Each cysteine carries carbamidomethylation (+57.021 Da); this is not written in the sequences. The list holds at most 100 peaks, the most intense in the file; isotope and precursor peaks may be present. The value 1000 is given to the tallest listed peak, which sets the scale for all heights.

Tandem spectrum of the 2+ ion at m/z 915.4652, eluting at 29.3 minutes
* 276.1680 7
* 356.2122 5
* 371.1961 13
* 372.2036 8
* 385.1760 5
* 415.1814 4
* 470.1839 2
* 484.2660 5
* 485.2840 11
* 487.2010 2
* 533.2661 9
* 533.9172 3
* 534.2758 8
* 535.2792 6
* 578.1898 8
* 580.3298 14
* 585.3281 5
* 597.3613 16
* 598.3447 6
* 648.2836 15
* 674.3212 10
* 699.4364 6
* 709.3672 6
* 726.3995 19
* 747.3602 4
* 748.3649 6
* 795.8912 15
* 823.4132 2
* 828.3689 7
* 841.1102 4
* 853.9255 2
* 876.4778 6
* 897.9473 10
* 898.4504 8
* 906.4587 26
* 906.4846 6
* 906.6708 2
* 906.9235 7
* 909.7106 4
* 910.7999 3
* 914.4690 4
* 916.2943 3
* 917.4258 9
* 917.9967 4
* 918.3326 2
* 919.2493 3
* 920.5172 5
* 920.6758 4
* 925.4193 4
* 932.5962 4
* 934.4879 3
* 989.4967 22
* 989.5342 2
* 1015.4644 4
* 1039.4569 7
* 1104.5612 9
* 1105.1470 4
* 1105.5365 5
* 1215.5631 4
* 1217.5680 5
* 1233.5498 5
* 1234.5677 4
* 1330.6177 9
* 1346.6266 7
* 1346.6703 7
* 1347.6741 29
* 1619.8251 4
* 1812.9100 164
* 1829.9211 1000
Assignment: QIEILEDGGKVDQETR
Certainty: 90%
Next best: none close
Modified residues: none | Molecular formula: C76H128N22O30 | Precursor mass error: -0.4 ppm | Share of listed intensity explained: 72% | Bond coverage: 9 of 15 | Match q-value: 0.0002 | Observed mass: 1828.916 Da
Assigned peaks:
m/z 276.1680: y2+
m/z 533.2661: y4+
m/z 648.2836: y5+
m/z 747.3602: y6+
m/z 989.4967: y9+
m/z 1233.5498: y11+
m/z 1346.6703: y12+
m/z 371.1961: b3+
m/z 484.2660: b4+
m/z 597.3613: b5+
m/z 726.3995: b6+
m/z 1215.5631: y11-H2O+
m/z 580.3298: b5-NH3+
m/z 709.3672: b6-NH3+
m/z 823.4132: b7-H2O+
m/z 906.4587: prec-H2O++
m/z 1829.9211: prec+

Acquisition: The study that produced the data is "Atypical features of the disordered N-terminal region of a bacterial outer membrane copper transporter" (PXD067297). The origin of the sample is Caulobacter vibrioides NA1000. The sample: strain: NA1000; medium: PYE. The proteins were cleaved with trypsin. The mass spectrometer was timsTOF Pro.